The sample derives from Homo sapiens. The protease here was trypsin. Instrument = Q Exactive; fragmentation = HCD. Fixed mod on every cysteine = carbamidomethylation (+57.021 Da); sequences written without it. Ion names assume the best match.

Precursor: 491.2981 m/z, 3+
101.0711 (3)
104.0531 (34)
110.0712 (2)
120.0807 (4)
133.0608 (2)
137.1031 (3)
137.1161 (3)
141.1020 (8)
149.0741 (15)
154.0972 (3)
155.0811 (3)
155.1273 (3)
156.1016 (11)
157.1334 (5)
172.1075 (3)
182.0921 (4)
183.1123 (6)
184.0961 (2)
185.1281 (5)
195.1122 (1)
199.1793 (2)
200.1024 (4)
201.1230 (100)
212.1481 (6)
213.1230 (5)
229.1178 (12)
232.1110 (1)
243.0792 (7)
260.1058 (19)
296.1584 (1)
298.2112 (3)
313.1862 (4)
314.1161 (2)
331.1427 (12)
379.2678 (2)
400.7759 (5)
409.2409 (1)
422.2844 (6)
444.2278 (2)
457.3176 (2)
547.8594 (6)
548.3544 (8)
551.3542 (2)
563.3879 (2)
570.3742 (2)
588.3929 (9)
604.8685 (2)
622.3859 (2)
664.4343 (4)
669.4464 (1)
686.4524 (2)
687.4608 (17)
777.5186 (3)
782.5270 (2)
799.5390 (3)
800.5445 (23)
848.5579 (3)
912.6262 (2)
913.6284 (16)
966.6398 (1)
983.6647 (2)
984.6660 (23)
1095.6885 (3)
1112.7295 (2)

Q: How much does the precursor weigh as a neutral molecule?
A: 1470.872 Da, i.e. (m/z − 1.00728) × 3.

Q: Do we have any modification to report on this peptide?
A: Yes, report a heavy SILAC label on R9 and a heavy SILAC label on K13.

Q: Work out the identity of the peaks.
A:
- 155.13: y1
- 212.15: y2
- 422.28: y4
- 588.39: y5
- 687.46: y6
- 800.54: y7
- 400.78: y7^2
- 913.63: y8
- 457.32: y8^2
- 984.67: y9
- 1112.73: y10
- 622.39: y11^2
- 229.12: b2
- 137.12: y1-H2O
- 1095.69: y10-NH3
- 548.35: y10-NH3^2
- 201.12: a2
- 157.13: int. AL-CO
- 172.11: int. QA-CO
- 185.13: int. AL
- 200.10: int. QA
- 232.11: int. MQ-CO
- 260.11: int. MQ
- 298.21: int. ALL
- 313.19: int. QAL
- 331.14: int. MQA
- 379.27: int. LVR(+10)
- 444.23: int. IMQA
- 101.07: Q immonium
- 104.05: M immonium

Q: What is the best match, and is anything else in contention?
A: DIMQALLVR(+10)PLGK(+8), probability 99%

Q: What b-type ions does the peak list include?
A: b2.

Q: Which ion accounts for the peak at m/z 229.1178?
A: The peak at m/z 229.1178 comes from b2, that is, the first 2 residues (DI), charge 1+.

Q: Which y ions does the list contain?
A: y1, y2, y4, y5, y6, y7, y8, y9, y10 and y11.

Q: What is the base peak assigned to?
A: m/z 201.1230 is assigned as a2, that is, the first 2 residues (DI), charge 1+, minus CO.